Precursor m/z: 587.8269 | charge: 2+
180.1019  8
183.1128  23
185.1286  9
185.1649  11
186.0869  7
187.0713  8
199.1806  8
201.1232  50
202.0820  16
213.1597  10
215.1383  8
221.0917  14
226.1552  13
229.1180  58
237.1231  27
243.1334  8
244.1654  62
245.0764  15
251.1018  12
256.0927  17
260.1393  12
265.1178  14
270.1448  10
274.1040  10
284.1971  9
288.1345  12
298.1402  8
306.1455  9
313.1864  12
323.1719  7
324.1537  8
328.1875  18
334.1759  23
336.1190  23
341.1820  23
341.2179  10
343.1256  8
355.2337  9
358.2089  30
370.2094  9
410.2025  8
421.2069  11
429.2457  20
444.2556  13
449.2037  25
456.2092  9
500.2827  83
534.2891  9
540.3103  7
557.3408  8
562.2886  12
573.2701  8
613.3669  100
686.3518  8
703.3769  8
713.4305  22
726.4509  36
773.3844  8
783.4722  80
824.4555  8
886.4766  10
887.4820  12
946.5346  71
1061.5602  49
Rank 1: IDYGLIAANPK, almost certain
Modifications: none
Molecular formula: C54H87N13O16
Share of listed intensity explained: 66%
Protein match: Muramoyltetrapeptide carboxypeptidase, putative (CT2236, Q8KAC7)
Position in protein: 96-106
Taxon: Chlorobaculum tepidum
Ions assigned: 244.1654: y2 | 358.2089: y3 | 429.2457: y4 | 500.2827: y5 | 613.3669: y6 | 726.4509: y7 | 783.4722: y8 | 946.5346: y9 | 1061.5602: y10 | 229.1180: b2 | 449.2037: b4 | 562.2886: b5 | 226.1552: y2-H2O | 341.1820: y3-NH3 | 201.1232: a2 | 421.2069: a4 | 534.2891: a5 | 185.1286: int IA | 186.0869: int AN | 221.0917: int YG | 284.1971: int GLI | 334.1759: int YGL | 336.1190: int DYG | 355.2337: int GLIA | 370.2094: int IAAN

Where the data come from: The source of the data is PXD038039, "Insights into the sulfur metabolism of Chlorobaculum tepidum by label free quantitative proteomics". The material is from Chlorobaculum tepidum TLS. The sample: material: extracellular sulfur globules; time: 20 hours post incubation. Protease used: trypsin. Ions fragmented via HCD.